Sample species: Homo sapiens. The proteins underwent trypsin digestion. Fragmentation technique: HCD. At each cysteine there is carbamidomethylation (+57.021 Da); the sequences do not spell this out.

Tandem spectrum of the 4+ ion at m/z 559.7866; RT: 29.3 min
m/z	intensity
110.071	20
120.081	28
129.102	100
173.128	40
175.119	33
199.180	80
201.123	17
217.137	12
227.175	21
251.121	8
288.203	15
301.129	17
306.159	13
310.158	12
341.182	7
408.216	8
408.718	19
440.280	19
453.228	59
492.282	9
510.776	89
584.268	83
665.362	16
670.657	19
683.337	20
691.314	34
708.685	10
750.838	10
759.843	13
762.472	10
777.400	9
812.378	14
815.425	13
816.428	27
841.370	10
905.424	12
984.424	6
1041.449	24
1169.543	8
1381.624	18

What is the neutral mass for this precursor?
The neutral mass is 2235.117 Da, from (m/z − 1.00728) × 4.

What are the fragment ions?
y1 175.119, y2 306.159, y3 453.228, y4 584.268, y5 683.337, y6 812.378, y8 984.424, y9 1041.449, y10 1169.543, y12 1381.624, y12^2 691.314, y13^2 759.843, y14^2 841.370, y15^2 905.424, y17^3 670.657, b2 227.175, b14^2 777.400, y13-H2O^2 750.838, a2 199.180, internal LS-CO 173.128, internal LS 201.123, internal YH 301.129, internal PDK 341.182, internal SLKY 492.282, immonium H 110.071, immonium F 120.081

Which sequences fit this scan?
LLSLKYHPDKGGDEVMFMR
How sure: very strong, 99%

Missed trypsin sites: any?
2 missed: after K5 and K10.

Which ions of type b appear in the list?
b2 and b14.